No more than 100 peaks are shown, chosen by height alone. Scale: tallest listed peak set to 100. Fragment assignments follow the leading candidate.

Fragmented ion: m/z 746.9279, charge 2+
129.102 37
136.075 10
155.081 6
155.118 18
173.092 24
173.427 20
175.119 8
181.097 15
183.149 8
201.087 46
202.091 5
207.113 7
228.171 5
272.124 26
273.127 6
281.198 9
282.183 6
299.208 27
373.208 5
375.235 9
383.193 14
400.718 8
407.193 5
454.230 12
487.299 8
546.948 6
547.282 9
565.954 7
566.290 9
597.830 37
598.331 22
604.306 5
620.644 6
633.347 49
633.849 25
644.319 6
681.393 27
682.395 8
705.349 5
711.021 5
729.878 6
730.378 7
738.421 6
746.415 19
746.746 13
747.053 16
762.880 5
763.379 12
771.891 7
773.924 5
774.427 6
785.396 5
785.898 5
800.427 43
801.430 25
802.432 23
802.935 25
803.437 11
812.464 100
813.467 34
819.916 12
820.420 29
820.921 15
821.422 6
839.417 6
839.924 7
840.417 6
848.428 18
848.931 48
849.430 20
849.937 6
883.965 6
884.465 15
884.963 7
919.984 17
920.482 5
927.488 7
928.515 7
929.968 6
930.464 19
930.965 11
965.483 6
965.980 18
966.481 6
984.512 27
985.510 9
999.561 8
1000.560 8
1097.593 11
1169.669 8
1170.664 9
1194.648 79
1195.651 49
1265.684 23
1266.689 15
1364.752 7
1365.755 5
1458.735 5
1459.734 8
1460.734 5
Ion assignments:
175.119	y1
487.299	y4
812.464	y7
927.488	y8
984.512	y9
1097.593	y10
1194.648	y11
597.830	y11^2
1265.684	y12
633.347	y12^2
1364.752	y13
228.171	b2
299.208	b3
681.393	b7
281.198	b3-H2O
282.183	b3-NH3
738.421	precursor-NH3^2
383.193	int PLGD
598.331	y11^2 M+1
633.849	y12^2 M+1
682.395	b7 M+1
813.467	y7 M+1
985.510	y9 M+1
1195.651	y11 M+1
1266.689	y12 M+1
1365.755	y13 M+1
Candidates:
1. KVAPLGDPVEVNVR, probability 99%
Modifications: none | Calculated monoisotopic mass: 1491.8409 Da | Matched intensity: 41% | Observed mass: 1491.841 Da

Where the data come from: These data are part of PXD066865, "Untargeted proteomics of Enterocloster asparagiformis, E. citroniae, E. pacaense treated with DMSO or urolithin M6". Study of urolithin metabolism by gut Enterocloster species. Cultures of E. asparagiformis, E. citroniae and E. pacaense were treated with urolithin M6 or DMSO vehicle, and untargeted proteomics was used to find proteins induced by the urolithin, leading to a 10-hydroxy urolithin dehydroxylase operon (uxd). Sample details: material: cell lysate; treatment: vehicle (DMSO); time: 4 h. The proteins underwent trypsin digestion. Recorded on Orbitrap Fusion.